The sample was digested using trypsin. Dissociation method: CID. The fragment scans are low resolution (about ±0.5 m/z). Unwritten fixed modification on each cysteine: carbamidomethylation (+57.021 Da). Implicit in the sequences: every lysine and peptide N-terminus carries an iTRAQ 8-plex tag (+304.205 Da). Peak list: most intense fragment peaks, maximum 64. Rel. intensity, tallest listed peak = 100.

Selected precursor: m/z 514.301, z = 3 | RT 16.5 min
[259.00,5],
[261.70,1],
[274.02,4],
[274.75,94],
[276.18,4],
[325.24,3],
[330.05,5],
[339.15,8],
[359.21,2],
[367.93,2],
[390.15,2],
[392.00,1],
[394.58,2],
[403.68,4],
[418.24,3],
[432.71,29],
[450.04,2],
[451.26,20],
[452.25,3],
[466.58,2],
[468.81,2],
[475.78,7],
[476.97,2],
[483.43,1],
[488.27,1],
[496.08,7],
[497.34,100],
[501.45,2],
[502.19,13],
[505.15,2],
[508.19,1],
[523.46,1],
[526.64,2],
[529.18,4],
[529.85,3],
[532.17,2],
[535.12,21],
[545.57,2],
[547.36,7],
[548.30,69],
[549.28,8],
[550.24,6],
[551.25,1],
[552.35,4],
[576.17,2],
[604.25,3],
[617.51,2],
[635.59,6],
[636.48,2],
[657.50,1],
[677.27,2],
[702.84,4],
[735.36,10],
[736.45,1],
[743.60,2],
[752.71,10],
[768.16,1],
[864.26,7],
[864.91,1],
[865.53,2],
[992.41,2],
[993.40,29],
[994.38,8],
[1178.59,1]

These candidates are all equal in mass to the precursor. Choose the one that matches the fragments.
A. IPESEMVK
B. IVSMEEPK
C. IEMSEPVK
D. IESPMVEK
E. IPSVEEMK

Choice B (IVSMEEPK). Matching the b and y ions to the spectrum gives 4 for A, 12 for B, 8 for C, 5 for D and 2 for E.

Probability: 99%
Identified fragments: 451.26 y1 | 548.30 y2 | 274.75 y2^2+ | 677.27 y3 | 339.15 y3^2+ | 403.68 y4^2+ | 418.24 b1 | 604.25 b3 | 735.36 b4 | 864.26 b5 | 432.71 b5^2+ | 993.40 b6 | 497.34 b6^2+ | 452.25 y1 M+1 | 549.28 y2 M+1 | 736.45 b4 M+1 | 994.38 b6 M+1